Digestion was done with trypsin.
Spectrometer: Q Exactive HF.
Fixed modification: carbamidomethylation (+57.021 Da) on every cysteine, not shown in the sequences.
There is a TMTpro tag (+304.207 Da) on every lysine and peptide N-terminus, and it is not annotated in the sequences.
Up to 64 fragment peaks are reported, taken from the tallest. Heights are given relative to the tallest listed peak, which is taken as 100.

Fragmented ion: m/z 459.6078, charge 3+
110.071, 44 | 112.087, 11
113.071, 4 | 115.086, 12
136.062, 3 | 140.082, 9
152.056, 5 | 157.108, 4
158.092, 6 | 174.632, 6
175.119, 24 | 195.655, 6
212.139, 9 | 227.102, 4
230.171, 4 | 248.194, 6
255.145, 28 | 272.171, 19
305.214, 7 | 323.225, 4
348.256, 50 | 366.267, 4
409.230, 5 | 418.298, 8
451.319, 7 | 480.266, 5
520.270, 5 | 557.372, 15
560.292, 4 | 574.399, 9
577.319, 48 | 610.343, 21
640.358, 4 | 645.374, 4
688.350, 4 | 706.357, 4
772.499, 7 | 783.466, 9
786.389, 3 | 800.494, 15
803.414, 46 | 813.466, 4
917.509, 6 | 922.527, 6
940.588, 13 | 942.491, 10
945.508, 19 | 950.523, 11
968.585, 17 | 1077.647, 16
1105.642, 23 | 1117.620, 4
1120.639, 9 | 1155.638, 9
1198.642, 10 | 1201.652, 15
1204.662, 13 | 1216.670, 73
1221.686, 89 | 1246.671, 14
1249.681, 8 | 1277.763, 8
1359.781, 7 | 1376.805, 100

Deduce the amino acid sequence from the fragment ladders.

The precursor at m/z 459.6078, charge 3+, has a neutral mass of 1375.802 Da.

y series, read from the C-terminus, starting from water plus a proton (19.018):
y1 175.119: +156.101 = R
y2 272.171: +97.052 = P
y3 409.230: +137.059 = H
y4 480.266: +71.036 = A
y5 577.319: +97.053 = P
y6 706.357: +129.038 = E
y7 803.414: +97.057 = P
MH+ minus the last y ion: 573.39 = a gap that may be L/I + R, after taking off the terminal +304.21 (this step gives no order)

b series | from N-terminus | start H+ (1.007):
b1 418.298: +417.291 = L/I with the terminal +304.21
b2 574.399: +156.101 = R
b4 800.494: +226.095 = a gap that may be E + P (this step gives no order)
b6 968.585: +168.091 = a gap that may be A + P (this step gives no order)
b7 1105.642: +137.057 = H
From the last b ion up to MH+ less water: 253.16 = a gap that may be P + R (this step gives no order)

It matches IRPEPAHPR, which is 1375.801 Da by calculation. The masses do not tell L from I, so that choice is not read from the ladders.

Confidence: secure
Assigned peaks: 1376.81 [p], 577.32 [y5], 803.41 [y7], 110.07 [imm. H], 255.15 [y2-NH3], 175.12 [y1], 1105.64 [b7], 272.17 [y2], 968.59 [b6], 1077.65 [a7], 557.37 [b2-NH3], 800.49 [b4], 940.59 [a6], 112.09 [imm. R-NH3], 942.49 [y8-NH3], 574.40 [b2], 783.47 [b4-NH3], 418.30 [b1], 305.21 [tag ion], 772.50 [a4], 158.09 [y1-NH3], 480.27 [y4], 409.23 [y3], 157.11 [y1-H2O], 706.36 [y6], 688.35 [y6-H2O], 560.29 [y5-NH3], 786.39 [y7-NH3]